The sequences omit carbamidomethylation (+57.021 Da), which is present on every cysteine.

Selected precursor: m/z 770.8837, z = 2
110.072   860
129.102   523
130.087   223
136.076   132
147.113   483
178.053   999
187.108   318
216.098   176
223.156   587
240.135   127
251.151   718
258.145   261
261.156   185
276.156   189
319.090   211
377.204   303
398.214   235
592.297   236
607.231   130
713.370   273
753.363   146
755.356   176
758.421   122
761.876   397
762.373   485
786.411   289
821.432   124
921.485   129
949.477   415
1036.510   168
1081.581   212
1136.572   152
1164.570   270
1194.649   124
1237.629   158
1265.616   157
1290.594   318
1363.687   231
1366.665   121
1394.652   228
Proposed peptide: DVSQRSIYSQTEK [99%]
Formula: C64H105N19O25
Monoisotopic mass: 1539.7529 Da
Precursor error: -0.0 ppm
Cleavages seen: 7 of 12
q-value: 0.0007
From protein: Semenogelin-1 (SEMG1, P04279)
Precursor neutral mass: 1539.753 Da
Order not shown by the fragments: V2-I7
Assigned peaks:
110.072   860 ?
129.102   523 y(1)-H2O
130.087   223 y(1)-NH3
136.076   132 Y immonium
147.113   483 y(1)
178.053   999 ?
187.108   318 a(2)
216.098   176 internal SQ
223.156   587 ?
240.135   127 ?
251.151   718 ?
258.145   261 y(2)-H2O
261.156   185 ?
276.156   189 y(2)
319.090   211 ?
377.204   303 y(3)
398.214   235 ?
592.297   236 y(5)
607.231   130 ?
713.370   273 y(12)^2
753.363   146 ?
755.356   176 y(6)
758.421   122 a(7)
761.876   397 parent-H2O^2
762.373   485 parent-NH3^2
786.411   289 b(7)
821.432   124 ?
921.485   129 a(8)
949.477   415 b(8)
1036.510   168 b(9)
1081.581   212 ?
1136.572   152 a(10)
1164.570   270 b(10)
1194.649   124 ?
1237.629   158 ?
1265.616   157 b(11)
1290.594   318 ?
1363.687   231 ?
1366.665   121 a(12)
1394.652   228 b(12)

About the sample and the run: The biological source of the sample is Homo sapiens. Protein cleavage by trypsin. Acquisition was done on Orbitrap Fusion Lumos.